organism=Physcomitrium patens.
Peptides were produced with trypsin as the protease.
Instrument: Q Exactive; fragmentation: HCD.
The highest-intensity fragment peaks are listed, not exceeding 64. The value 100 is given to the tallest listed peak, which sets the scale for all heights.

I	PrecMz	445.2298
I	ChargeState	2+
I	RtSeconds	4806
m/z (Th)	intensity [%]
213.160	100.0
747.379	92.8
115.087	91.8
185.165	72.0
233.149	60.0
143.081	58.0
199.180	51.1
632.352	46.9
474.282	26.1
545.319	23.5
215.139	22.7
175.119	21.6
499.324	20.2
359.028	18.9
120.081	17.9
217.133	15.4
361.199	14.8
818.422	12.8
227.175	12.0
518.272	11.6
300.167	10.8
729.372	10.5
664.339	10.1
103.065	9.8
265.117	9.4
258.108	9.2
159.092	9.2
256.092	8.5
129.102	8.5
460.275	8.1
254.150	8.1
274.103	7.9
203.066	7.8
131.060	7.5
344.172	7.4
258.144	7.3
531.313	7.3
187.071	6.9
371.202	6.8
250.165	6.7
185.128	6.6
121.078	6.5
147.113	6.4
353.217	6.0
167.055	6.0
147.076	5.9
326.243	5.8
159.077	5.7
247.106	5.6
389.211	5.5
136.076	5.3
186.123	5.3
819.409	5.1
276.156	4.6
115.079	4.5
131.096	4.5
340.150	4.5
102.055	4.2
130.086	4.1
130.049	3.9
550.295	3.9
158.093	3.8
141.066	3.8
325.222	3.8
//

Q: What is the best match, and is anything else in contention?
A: AADSALWR
Confidence: high, 99%

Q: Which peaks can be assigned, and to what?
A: a2 = 115.087, b2 = 143.081, y1-NH3 = 158.093, imm(W) = 159.092, y1 = 175.119, int ADS-H2O = 256.092, b3 = 258.108, int ADS = 274.103, y2-NH3 = 344.172, y2 = 361.199, y3 = 474.282, y4 = 545.319, y5 = 632.352, y6-H2O = 729.372, y6 = 747.379, y7 = 818.422

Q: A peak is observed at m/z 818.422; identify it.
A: The identity of the m/z 818.422 peak is y7: the last 7 residues (ADSALWR), charge 1+.